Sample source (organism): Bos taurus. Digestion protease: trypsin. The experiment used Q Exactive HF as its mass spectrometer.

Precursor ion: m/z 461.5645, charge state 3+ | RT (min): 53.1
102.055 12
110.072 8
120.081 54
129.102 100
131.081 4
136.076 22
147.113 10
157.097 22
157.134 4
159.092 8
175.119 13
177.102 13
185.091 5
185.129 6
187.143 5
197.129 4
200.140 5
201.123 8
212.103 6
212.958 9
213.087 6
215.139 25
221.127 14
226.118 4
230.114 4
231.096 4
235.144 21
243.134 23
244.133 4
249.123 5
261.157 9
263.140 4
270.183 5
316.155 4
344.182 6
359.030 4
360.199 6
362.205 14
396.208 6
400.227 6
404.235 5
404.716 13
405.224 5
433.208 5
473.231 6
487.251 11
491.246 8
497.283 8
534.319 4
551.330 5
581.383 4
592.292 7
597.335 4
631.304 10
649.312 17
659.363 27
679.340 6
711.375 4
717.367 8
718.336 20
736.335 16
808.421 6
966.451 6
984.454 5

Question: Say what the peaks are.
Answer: 147.113 (y1 +K); 261.157 (y2 +N); 131.081 (y2++); 362.205 (y3 +T); 491.246 (y4 +E); 592.292 (y5 +T); 649.312 (y6 +G); 736.335 (y7 +S); 984.454 (y9 +TF); 157.097 (b2 +GV); 270.183 (b3 +L); 244.133 (y2-NH3); 473.231 (y4-H2O); 631.304 (y6-H2O); 316.155 (y6-H2O++); 718.336 (y7-H2O); 433.208 (y8-H2O++); 966.451 (y9-H2O); 129.102 (a2); 213.087 (ET-H2O internal); 215.139 (LE-CO internal); 221.127 (TF-CO internal); 231.096 (ET internal); 243.134 (LE internal); 249.123 (TF internal); 344.182 (LET internal); 102.055 (Imm-E); 120.081 (Imm-F)

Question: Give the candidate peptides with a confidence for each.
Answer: GVLETFSGTETNK - firm

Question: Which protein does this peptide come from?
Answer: GTP:AMP phosphotransferase AK3, mitochondrial (AK3, P08760), residues 191 to 203.

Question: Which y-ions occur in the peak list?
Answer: y1, y2, y3, y4, y5, y6, y7 and y9.

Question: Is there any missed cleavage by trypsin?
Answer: No missed cleavages.